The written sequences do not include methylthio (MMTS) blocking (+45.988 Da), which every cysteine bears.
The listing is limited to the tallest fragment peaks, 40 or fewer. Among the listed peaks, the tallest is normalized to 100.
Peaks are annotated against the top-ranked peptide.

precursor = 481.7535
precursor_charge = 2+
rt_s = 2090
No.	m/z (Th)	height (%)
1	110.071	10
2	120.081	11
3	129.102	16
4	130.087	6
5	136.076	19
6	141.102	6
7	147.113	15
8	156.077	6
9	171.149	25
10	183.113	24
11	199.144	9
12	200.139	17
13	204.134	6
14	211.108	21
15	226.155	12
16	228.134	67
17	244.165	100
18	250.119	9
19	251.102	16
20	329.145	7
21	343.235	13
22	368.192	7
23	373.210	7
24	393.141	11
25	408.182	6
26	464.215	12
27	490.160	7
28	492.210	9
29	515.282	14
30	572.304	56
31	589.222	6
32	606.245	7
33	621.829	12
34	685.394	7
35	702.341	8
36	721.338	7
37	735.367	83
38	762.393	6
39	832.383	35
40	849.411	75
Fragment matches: y1-H2O+ 129.102, y1-NH3+ 130.087, Imm-Y 136.076, y1+ 147.113, a2+ 200.139, b2-NH3+ 211.108, y2-H2O+ 226.155, b2+ 228.134, y2+ 244.165, int(GGDV) 329.145, y3+ 343.235, int(YGGD) 393.141, y5+ 515.282, y6+ 572.304, y7+ 735.367, y8-NH3+ 832.383, y8+ 849.411
Matches:
- INYGGDVPK (0.99)
Formula: C43H67N11O14 | Calculated mass: 961.4869 Da | Precursor neutral mass: 961.492 Da | Order not shown by the fragments: G5-D6

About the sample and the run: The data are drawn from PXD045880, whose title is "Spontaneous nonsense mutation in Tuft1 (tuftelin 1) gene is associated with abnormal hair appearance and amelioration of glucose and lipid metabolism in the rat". The sample is from Rattus norvegicus. The sample: strain: BXH6 recombinant inbred; material: liver; genotype: Tuft1 nonsense mutant. Proteolysis: trypsin. Instrument used: Orbitrap Exploris 480. Fragmentation used: HCD.